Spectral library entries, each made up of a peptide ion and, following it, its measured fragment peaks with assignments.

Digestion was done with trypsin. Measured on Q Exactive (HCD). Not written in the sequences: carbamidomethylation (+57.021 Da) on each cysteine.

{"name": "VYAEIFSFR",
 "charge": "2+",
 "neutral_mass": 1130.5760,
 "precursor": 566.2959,
 "mz": [84.045, 84.081, 86.097, 87.056, 91.055, 96.602, 96.606, 96.717, 101.071, 102.055, 110.071, 112.087, 115.087, 119.049, 120.081, 129.102, 130.065, 130.086, 136.076, 143.118, 147.113, 155.081, 157.133, 158.092, 159.091, 171.113, 173.092, 173.128, 175.119, 183.149, 197.128, 199.180, 200.139, 201.087, 201.123, 207.113, 215.139, 235.108, 235.144, 243.134, 244.165, 261.159, 263.139, 305.160, 314.171, 322.187, 334.176, 364.149, 392.192, 409.219, 435.223, 463.219, 539.260, 556.287, 669.371, 691.361, 780.402, 798.414, 851.440, 869.450, 1032.514],
 "intensity": [18, 47, 320, 12, 14, 12, 25, 11, 15, 30, 28, 14, 12, 14, 113, 51, 46, 22, 999, 32, 33, 10, 11, 24, 15, 14, 25, 10, 95, 15, 16, 13, 11, 64, 12, 98, 23, 90, 650, 14, 10, 13, 276, 34, 39, 29, 67, 44, 28, 58, 13, 16, 22, 167, 186, 14, 17, 179, 17, 560, 117],
 "annotation": ["imm. E-H2O", "", "imm. L/I", "", "", "", "", "", "", "imm. E", "", "imm. R-NH3", "", "", "imm. F", "", "", "", "imm. Y", "", "", "", "", "y1-NH3", "", "", "int AE-CO", "", "y1", "", "", "", "", "int AE", "", "int YA-CO", "int EI-CO", "int YA", "a2", "int EI", "", "int IF", "b2", "y2-NH3", "int AEI", "y2", "b3", "int YAE", "y3-NH3", "y3", "a4", "b4", "y4-NH3", "y4", "y5", "", "y6-H2O", "y6", "y7-H2O", "y7", "y8"]}
Probability: 99%

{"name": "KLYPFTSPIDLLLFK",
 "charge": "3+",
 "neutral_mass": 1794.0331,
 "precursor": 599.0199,
 "mz": [129.102, 130.086, 136.076, 147.113, 157.097, 171.076, 181.133, 183.149, 185.092, 187.108, 199.180, 201.123, 211.144, 217.133, 227.175, 229.118, 242.186, 245.128, 247.144, 261.123, 276.171, 277.155, 294.181, 326.171, 328.165, 342.202, 346.176, 352.710, 366.707, 387.239, 388.221, 401.218, 405.250, 407.265, 410.224, 411.260, 415.198, 433.208, 439.255, 455.287, 474.271, 479.802, 491.229, 492.282, 502.302, 520.350, 524.347, 552.340, 578.262, 621.377, 633.433, 639.373, 649.371, 665.424, 732.407, 748.460, 750.411, 801.430, 809.457, 819.440, 837.451, 861.545, 958.597, 1045.629],
 "intensity": [486, 146, 173, 324, 114, 130, 102, 687, 98, 71, 72, 127, 230, 208, 142, 269, 73, 235, 173, 96, 89, 63, 622, 575, 296, 558, 216, 86, 176, 175, 62, 114, 446, 345, 115, 104, 132, 165, 370, 240, 83, 680, 70, 79, 442, 231, 87, 306, 63, 61, 256, 63, 390, 179, 418, 999, 186, 71, 66, 286, 414, 494, 678, 161],
 "annotation": ["y1-H2O", "y1-NH3", "imm. Y", "y1", "int SP-CO", "", "", "int PI-CO", "int SP", "", "int LL-CO", "int ID-CO", "int PI", "int PF-CO", "int LL", "int ID", "b2", "int PF", "", "int YP", "y2-H2O", "y2-NH3", "y2", "int PID", "int PFT-H2O", "int IDL", "int PFT", "", "b6-H2O 2+", "b3-H2O", "b3-NH3", "", "b3", "y3", "b7-H2O 2+", "", "", "int PFTS", "int PIDL", "int IDLL", "", "y8 2+", "", "", "b4", "y4", "", "int PIDLL", "", "a5", "y5", "", "b5", "int PIDLLL", "b6-H2O", "y6", "", "", "a7", "b7-H2O", "b7", "y7", "y8", "y9"]}
Probability: 99%

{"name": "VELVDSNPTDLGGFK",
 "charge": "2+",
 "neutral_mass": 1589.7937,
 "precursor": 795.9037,
 "mz": [110.071, 120.081, 129.102, 131.118, 136.076, 143.118, 147.113, 171.113, 183.113, 185.165, 201.123, 204.134, 213.159, 215.102, 215.139, 225.123, 229.118, 242.149, 243.134, 284.124, 294.181, 302.134, 314.134, 317.109, 324.191, 328.186, 342.202, 351.202, 371.191, 408.223, 413.275, 441.270, 457.228, 484.241, 514.265, 521.308, 541.261, 595.319, 636.334, 660.333, 737.382, 781.381, 791.388, 816.426, 834.434, 852.420, 890.458, 892.453, 923.459, 931.451, 943.451, 948.478, 963.487, 1024.507, 1035.508, 1062.549, 1118.568, 1119.576, 1132.526, 1150.536, 1153.544, 1231.596, 1249.604, 1362.689],
 "intensity": [24, 28, 50, 22, 35, 24, 45, 21, 27, 149, 327, 20, 70, 39, 44, 38, 999, 58, 64, 22, 29, 25, 50, 24, 28, 82, 420, 68, 30, 180, 47, 28, 25, 20, 32, 195, 22, 21, 71, 24, 43, 58, 45, 36, 532, 48, 47, 29, 23, 22, 26, 113, 29, 27, 196, 20, 42, 57, 31, 390, 22, 20, 177, 92],
 "annotation": ["", "imm. F", "y1-H2O", "", "", "int LG-CO", "y1", "int LG", "", "int LV-CO", "a2", "", "int LV", "int VD", "int EL-CO", "int EL-H2O", "b2", "", "int EL", "int VDS-H2O", "y2", "int VDS", "int PTD", "int DSN", "b3-H2O", "int LVD", "b3", "y3", "", "y4", "a4", "b4", "int ELVD", "int PTDLG", "", "y5", "int PTDLGG", "", "y6", "", "y7", "", "", "y8-H2O", "y8", "", "", "", "", "y9-NH3", "", "y9", "", "", "y10", "", "", "", "y11-H2O", "y11", "", "y12-H2O", "y12", "y13"]}
Probability: 99%